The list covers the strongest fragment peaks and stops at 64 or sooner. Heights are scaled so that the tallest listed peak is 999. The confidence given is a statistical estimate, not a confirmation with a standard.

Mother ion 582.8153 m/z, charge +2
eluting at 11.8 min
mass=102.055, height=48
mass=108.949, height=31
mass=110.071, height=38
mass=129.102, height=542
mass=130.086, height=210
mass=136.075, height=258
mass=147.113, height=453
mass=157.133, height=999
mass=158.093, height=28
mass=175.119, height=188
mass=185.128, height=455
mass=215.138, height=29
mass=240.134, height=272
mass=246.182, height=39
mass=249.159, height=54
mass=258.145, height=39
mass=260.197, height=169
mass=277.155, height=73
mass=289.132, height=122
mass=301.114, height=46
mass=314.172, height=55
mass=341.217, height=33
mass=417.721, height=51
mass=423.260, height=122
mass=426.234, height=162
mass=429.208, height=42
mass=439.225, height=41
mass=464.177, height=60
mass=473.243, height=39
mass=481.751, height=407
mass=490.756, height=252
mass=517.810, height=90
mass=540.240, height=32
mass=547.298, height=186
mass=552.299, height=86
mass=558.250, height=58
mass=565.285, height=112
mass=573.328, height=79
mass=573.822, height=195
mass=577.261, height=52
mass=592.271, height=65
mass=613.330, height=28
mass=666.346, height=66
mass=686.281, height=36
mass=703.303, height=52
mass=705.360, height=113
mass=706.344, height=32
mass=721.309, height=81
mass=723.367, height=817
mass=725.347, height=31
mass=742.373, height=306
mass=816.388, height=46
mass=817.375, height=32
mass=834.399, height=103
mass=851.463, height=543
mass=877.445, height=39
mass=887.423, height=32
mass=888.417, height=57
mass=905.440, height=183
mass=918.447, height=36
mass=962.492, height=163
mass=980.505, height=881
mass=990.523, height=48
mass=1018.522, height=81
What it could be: {"AIEKGNEYLK": "very strong"}
Chemical formula: C52H85N13O17; Precursor mass error: -2.2 ppm; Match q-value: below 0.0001; From protein: Cycloartenol synthase-like protein (Amuc_0525, B2UNZ3); Residues: 46-55; Precursor neutral mass: 1163.616 Da; Residues the ladder does not order: none
Matched peaks: 102.06 -> immonium E, 129.10 -> y1-H2O, 130.09 -> y1-NH3, 136.08 -> immonium Y, 147.11 -> y1, 157.13 -> a2, 185.13 -> b2, 240.13 -> EK-H2O internal, 249.16 -> YL-CO internal, 258.15 -> EK internal, 260.20 -> y2, 277.16 -> YL internal, 301.11 -> GNE internal, 314.17 -> b3, 417.72 -> y7-NH3++, 423.26 -> y3, 426.23 -> y7++, 429.21 -> EKGN internal, 464.18 -> GNEY internal, 481.75 -> y8-H2O++, 490.76 -> y8++, 547.30 -> y9++, 552.30 -> y4, 613.33 -> b6, 666.35 -> y5, 705.36 -> y6-H2O, 706.34 -> y6-NH3, 723.37 -> y6, 725.35 -> b7-NH3, 742.37 -> b7, 851.46 -> y7, 877.45 -> a8, 887.42 -> b8-H2O, 888.42 -> b8-NH3, 905.44 -> b8, 962.49 -> y8-H2O, 980.51 -> y8, 990.52 -> a9, 1018.52 -> b9

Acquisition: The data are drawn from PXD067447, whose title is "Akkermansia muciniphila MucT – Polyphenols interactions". The sample comes from Akkermansia muciniphila ATCC BAA-835. Sample conditions: strain: MucT (ATCC BAA-835); material: cells; medium: basal medium; treatment: vehicle control; time: 21 h. enzyme=trypsin. Instrument = Orbitrap Exploris 480; fragmentation = HCD.